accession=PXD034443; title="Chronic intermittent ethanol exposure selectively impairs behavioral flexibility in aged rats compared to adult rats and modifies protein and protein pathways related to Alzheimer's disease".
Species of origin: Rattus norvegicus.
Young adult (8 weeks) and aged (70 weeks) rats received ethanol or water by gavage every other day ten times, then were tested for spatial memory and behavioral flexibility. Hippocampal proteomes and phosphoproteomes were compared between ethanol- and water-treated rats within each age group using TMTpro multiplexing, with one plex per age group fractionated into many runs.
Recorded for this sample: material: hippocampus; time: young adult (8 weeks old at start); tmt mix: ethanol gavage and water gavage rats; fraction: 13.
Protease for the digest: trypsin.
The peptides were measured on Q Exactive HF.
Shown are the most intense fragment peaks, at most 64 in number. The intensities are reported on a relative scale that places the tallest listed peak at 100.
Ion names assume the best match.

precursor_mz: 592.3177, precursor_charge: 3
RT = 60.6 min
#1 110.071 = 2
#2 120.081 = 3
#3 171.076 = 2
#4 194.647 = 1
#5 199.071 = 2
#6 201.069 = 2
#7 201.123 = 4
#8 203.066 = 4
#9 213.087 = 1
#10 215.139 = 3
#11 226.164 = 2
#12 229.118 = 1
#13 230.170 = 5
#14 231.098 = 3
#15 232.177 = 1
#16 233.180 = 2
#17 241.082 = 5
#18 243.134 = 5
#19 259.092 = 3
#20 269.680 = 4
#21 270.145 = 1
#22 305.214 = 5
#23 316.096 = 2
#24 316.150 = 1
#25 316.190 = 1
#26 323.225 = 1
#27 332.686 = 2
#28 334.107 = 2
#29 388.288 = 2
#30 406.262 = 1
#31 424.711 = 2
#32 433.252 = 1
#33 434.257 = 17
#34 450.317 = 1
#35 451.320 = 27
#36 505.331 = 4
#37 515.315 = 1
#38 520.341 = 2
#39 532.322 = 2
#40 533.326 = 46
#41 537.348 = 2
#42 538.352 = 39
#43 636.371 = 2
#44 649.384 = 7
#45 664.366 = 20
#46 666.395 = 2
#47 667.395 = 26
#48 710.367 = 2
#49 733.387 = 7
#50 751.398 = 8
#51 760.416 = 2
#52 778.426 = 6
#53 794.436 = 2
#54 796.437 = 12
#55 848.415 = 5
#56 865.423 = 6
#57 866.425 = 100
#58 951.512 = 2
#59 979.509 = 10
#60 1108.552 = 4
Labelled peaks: 201.123 (internal DL-CO), 203.066 (internal SD), 215.139 (internal LE-CO), 226.164 (y1++), 229.118 (internal DL), 231.098 (internal EE-CO), 241.082 (internal EE-H2O), 243.134 (internal LE), 259.092 (internal EE), 269.680 (y2++), 305.214 (tag ion), 316.096 (internal MSD-H2O), 316.150 (internal SDL), 334.107 (internal MSD), 406.262 (a1), 434.257 (b1), 451.320 (y1), 505.331 (a2), 515.315 (b2-H2O), 520.341 (y2-H2O), 533.326 (b2), 538.352 (y2), 636.371 (a3), 649.384 (y3-H2O), 664.366 (b3), 667.395 (y3), 733.387 (b4-H2O), 751.398 (b4), 778.426 (y4-H2O), 796.437 (y4), 848.415 (b5-H2O), 866.425 (b5), 951.512 (a6), 979.509 (b6), 1108.552 (b7)
Candidate peptides:
1. (tmtpro)-EVMSDLEESK(tmtpro) [99%]
PTMs: a TMTpro tag on the N-terminus and a TMTpro tag on K10
Formula: C63[13C]14H129N13[15N]4O27S
Explained intensity: 89%
Bonds covered: 9 of 9
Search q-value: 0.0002
Protein: AMP deaminase 2 (Ampd2, Q02356)
Taxon: Rattus norvegicus
Neutral mass: 1773.931 Da
Stretches of unproven order: none